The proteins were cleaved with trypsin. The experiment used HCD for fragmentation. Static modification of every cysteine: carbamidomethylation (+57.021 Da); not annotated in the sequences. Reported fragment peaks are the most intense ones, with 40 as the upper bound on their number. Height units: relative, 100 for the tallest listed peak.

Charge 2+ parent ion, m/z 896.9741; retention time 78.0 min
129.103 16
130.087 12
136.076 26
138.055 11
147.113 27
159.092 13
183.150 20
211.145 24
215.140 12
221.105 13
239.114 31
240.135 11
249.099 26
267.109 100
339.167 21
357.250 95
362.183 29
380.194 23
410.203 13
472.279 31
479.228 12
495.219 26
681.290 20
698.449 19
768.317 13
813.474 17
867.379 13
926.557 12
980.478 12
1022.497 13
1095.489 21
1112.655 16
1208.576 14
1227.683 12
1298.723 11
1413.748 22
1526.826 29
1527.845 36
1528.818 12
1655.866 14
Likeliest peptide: HEIDADSVIDLIDPLK (0.99)
Modifications: none; Intensity explained: 79%; Backbone bonds with an ion: 14 of 15; Stretches of unproven order: P14-L15
Matched peaks:
* 147.11 = y1
* 357.25 = y3
* 472.28 = y4
* 698.45 = y6
* 813.47 = y7
* 926.56 = y8
* 1112.66 = y10
* 1227.68 = y11
* 1298.72 = y12
* 1413.75 = y13
* 1526.83 = y14
* 1655.87 = y15
* 267.11 = b2
* 380.19 = b3
* 495.22 = b4
* 681.29 = b6
* 768.32 = b7
* 867.38 = b8
* 980.48 = b9
* 1095.49 = b10
* 1208.58 = b11
* 129.10 = y1-18
* 130.09 = y1-17
* 249.10 = b2-18
* 362.18 = b3-18
* 239.11 = a2
* 183.15 = int PL-28
* 211.15 = int PL